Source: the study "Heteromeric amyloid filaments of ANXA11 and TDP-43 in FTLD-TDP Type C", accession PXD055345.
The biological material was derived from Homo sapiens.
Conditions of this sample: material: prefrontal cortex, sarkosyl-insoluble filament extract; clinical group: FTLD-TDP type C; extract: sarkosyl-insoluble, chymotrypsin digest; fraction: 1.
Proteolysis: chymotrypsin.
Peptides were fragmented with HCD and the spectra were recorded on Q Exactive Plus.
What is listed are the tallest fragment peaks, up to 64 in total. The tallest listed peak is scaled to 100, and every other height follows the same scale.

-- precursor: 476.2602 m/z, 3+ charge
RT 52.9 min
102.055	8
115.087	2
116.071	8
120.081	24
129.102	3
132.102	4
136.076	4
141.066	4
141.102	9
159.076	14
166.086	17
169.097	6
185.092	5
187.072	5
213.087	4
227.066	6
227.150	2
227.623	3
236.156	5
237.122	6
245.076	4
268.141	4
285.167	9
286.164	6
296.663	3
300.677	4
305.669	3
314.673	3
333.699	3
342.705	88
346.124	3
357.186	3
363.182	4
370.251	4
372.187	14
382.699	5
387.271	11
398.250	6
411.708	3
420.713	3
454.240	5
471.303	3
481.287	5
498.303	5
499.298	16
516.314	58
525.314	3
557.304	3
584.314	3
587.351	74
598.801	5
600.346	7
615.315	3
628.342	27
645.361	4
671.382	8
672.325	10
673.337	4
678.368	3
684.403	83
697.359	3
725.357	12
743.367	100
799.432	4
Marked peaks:
y1 +L 132.102
y3 +RV 387.271
y4 +E 516.314
y5 +A 587.351
y6 +P 684.403
y6 2+ 342.705
y7 +D 799.432
y12 2+ 678.368
b3 +AGR 285.167
b4 +L 398.250
b5 +T 499.298
b6 +E 628.342
b6 2+ 314.673
b7 +D 743.367
b7 2+ 372.187
b8 2+ +P 420.713
b11 2+ +AER 598.801
y4-H2O 498.303
y6-H2O 2+ 333.699
b3-NH3 268.141
b5-H2O 481.287
b6-H2O 2+ 305.669
b7-H2O 725.357
b7-H2O 2+ 363.182
b8-H2O 2+ 411.708
a5 471.303
a6 600.346
PA-CO internal 141.102
PA internal 169.097
DP-CO internal 185.092
DP internal 213.087
ED-H2O internal 227.066
ED internal 245.076
TED internal 346.124
AER internal 357.186
PAER internal 454.240
imm(E) 102.055
Best candidate: AGRLTEDPAERVL 0.99
Mods: none | Elemental formula: C60H103N19O21 | Mass error: +0.8 ppm | Share of listed intensity explained: 79% | Bond coverage: 11 of 12 | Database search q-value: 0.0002 | Protein match: Choline dehydrogenase, mitochondrial (CHDH, Q8NE62) | Measured neutral mass: 1425.759 Da | Residues the ladder does not order: G2-R3